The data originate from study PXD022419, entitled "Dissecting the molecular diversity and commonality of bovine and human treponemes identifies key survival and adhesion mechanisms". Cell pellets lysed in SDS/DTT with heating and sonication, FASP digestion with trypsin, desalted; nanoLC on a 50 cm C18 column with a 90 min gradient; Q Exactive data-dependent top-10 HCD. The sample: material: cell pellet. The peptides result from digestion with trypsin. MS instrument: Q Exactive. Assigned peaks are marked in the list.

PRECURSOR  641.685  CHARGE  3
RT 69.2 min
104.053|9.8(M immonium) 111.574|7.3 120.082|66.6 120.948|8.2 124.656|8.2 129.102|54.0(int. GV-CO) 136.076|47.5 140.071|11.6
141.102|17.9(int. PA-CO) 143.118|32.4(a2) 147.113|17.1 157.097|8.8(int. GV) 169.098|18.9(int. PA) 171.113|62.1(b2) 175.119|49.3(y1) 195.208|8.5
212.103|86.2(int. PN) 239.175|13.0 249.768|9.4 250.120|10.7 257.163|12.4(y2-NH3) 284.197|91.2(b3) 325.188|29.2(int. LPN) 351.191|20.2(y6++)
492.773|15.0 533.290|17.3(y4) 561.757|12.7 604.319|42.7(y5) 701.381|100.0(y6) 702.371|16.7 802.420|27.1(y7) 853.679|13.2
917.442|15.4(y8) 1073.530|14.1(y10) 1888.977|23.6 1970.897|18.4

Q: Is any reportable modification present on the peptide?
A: Modifications to report: none.

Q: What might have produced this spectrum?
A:
- GLLLPNLEGVDTPAMQVR, probability 0.99

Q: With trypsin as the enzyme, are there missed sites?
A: No site was missed.